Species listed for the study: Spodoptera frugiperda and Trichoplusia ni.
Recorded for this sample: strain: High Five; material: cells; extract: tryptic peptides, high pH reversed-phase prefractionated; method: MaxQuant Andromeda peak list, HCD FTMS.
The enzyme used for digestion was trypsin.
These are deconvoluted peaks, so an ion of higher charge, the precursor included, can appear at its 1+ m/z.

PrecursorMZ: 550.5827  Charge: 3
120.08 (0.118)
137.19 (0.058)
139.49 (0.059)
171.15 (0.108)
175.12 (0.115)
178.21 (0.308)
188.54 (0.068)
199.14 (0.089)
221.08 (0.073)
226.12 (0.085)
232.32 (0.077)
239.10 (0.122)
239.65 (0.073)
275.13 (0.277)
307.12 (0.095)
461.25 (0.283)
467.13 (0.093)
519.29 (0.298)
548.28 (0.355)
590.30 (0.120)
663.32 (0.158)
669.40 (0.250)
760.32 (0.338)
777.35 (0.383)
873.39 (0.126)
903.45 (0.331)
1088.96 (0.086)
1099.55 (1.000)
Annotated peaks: 120.08 immonium F, 175.12 y1, 307.12 b6++, 461.25 y4, 548.28 y5, 663.32 y6, 760.32 b7, 777.35 y7, 873.39 b8
Best candidate: M[Oxidation]GAAHEFLNDSSAQR, 99%
Calculated monoisotopic mass: 1648.7264 Da; Mass error: -0.1 ppm; Backbone bonds with an ion: 7 of 14; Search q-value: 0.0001; From protein: Vinculin (LOC113497872, A0A7E5VYM8); Species: Trichoplusia ni; Neutral mass: 1648.726 Da; Order not fixed by the main ion series: M1-E6, S12-Q14